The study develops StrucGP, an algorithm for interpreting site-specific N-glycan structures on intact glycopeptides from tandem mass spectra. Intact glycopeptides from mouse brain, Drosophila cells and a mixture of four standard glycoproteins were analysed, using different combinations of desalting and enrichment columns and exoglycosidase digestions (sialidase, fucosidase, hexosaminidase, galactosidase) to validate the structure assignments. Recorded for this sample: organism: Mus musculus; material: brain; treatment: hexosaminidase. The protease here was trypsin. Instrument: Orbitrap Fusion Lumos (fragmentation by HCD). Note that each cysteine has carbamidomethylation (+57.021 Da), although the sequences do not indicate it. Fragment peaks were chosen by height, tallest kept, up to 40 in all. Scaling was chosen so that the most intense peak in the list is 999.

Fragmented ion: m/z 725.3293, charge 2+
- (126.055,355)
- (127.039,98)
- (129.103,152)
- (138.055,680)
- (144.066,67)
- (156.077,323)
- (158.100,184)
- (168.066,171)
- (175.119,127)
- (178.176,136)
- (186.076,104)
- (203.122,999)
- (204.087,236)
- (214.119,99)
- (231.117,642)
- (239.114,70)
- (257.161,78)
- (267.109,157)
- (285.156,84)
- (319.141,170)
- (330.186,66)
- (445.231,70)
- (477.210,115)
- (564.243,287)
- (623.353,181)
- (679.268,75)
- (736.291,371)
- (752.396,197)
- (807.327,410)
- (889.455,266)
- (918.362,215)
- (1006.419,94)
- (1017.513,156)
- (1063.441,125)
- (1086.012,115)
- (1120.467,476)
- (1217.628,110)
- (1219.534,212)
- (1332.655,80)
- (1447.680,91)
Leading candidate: MVVGGAQAGDSGTYH, confident
Modifications: none
Chemical formula: C60H92N18O22S
Monoisotopic mass: 1448.6354 Da
Mass error: +5.9 ppm
Matched intensity: 55%
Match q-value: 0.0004
Protein's organism: Mus musculus
Residues the ladder does not order: M1-V2, A6-Q7, G12-T13
What each peak is:
- (126.055,355) [?]
- (127.039,98) [?]
- (129.103,152) [?]
- (138.055,680) [?]
- (144.066,67) [?]
- (156.077,323) [y1]
- (158.100,184) [?]
- (168.066,171) [?]
- (175.119,127) [?]
- (178.176,136) [?]
- (186.076,104) [?]
- (203.122,999) [a2]
- (204.087,236) [?]
- (214.119,99) [internal VGG]
- (231.117,642) [b2]
- (239.114,70) [?]
- (257.161,78) [?]
- (267.109,157) [?]
- (285.156,84) [internal VGGA]
- (319.141,170) [y2]
- (330.186,66) [b3]
- (445.231,70) [?]
- (477.210,115) [y4]
- (564.243,287) [y5]
- (623.353,181) [?]
- (679.268,75) [y6]
- (736.291,371) [y7]
- (752.396,197) [?]
- (807.327,410) [y8]
- (889.455,266) [?]
- (918.362,215) [y9-NH3]
- (1006.419,94) [y10]
- (1017.513,156) [?]
- (1063.441,125) [y11]
- (1086.012,115) [?]
- (1120.467,476) [y12]
- (1217.628,110) [?]
- (1219.534,212) [y13]
- (1332.655,80) [?]
- (1447.680,91) [?]